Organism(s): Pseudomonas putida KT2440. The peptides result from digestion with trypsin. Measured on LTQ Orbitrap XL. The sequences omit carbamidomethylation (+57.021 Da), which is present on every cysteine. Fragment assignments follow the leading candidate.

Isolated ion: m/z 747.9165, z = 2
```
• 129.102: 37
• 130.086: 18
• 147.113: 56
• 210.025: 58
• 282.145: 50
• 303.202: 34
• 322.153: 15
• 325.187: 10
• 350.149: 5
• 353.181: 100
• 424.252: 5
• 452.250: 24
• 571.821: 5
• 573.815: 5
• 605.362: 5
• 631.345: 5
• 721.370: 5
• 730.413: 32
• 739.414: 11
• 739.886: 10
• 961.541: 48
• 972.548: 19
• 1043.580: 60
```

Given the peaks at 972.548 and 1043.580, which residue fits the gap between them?
The gap comes to 71.032. The residue that fits is alanine (A), residue mass 71.037.

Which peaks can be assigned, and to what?
353.181 → b4
1043.580 → y10
147.113 → y1
282.145 → b3
129.102 → y1-H2O
303.202 → y3
730.413 → y7
452.250 → b5
972.548 → y9
130.086 → y1-NH3
739.414 → precursor-NH3++
325.187 → a4
424.252 → a5
571.821 → y11++
631.345 → y6

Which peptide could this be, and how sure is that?
[Gln->pyro-Glu]-QAVAVANKVVNDGVK
Confidence: high, 99%

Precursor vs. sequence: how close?
Using the theoretical m/z of 747.9174, one obtains an error of -1.2 ppm.

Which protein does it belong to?
Branched-chain amino acids ABC transporter-periplasmic leucine binding subunit (livK, Q88NR4), residues 80 to 94.